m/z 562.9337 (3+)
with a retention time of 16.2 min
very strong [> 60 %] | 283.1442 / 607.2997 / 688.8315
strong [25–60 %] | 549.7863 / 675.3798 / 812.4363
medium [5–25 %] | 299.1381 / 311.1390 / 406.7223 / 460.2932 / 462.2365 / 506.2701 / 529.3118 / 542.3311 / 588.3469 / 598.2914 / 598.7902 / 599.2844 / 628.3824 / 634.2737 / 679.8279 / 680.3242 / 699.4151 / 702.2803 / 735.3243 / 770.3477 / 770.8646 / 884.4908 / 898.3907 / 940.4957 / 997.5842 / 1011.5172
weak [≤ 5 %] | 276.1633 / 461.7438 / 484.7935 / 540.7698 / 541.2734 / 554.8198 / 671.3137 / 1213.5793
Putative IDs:
#1 FYYN[Deamidated]SAQHSQALTR: high, 99%
Bond coverage: 9 of 13
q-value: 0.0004
Fragment matches: y(2) 276.1633, a(2) 283.1442, b(2) 311.1390, y(7) 2+ 406.7223, y(8)-H2O 2+ 461.7438, y(8)-NH3 2+ 462.2365, y(9) 2+ 506.2701, y(10)-NH3 2+ 541.2734, y(10) 2+ 549.7863, y(5) 588.3469, y(11)-H2O 2+ 598.2914, y(11)-NH3 2+ 598.7902, y(11) 2+ 607.2997, y(6) 675.3798, y(12)-H2O 2+ 679.8279, y(12)-NH3 2+ 680.3242, y(12) 2+ 688.8315, y(7) 812.4363, y(8) 940.4957

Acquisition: The sample was taken from Myxococcus xanthus DK 1622. The sample: strain: DK1622 background; material: cells. Digestion enzyme: trypsin. Mass spectrometer: Orbitrap Exploris 480. Fragmentation method: HCD.